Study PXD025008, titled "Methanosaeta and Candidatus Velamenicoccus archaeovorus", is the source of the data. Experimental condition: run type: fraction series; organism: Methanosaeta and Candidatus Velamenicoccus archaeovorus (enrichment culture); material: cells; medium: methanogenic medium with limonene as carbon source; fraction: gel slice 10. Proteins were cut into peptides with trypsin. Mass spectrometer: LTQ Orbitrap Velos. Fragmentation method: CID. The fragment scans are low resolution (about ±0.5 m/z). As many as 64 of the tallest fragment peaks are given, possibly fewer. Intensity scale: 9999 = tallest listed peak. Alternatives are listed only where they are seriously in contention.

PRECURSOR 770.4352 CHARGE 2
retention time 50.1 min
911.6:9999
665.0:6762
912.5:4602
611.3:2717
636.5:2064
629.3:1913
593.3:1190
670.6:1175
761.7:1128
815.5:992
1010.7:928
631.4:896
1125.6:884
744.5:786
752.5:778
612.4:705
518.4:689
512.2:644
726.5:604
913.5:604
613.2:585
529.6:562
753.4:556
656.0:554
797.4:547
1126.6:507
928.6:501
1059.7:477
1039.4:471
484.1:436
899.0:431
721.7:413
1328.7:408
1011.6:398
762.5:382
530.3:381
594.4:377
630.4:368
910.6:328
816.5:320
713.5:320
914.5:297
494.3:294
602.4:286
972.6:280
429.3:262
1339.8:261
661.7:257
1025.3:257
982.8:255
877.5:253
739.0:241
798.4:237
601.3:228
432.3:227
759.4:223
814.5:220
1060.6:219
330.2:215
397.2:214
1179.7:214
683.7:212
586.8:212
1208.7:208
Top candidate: TVTLDVPPQDIITK
P(correct): 90%
Modified residues: none
Formula: C69H118N16O23
Monoisotopic mass: 1538.8556 Da
Precursor error: +0.2 ppm
Intensity explained: 52%
Backbone bonds with an ion: 6 of 13
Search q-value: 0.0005
Matched peaks: b4-18 = 397.2, b5-18 = 512.2, a6 = 601.3, b6-18 = 611.3, b6-18 isotope = 612.4, b6 = 629.3, b6 isotope = 630.4, y12^2 = 670.6, b7 = 726.5, prec-18^2 = 761.7, y7-17 = 797.4, y7-17 isotope = 798.4, y7 = 814.5, y8 = 911.6, y8 isotope = 912.5, y9 = 1010.7, y9 isotope = 1011.6, y10 = 1125.6, y10 isotope = 1126.6, b11 = 1179.7, y12 = 1339.8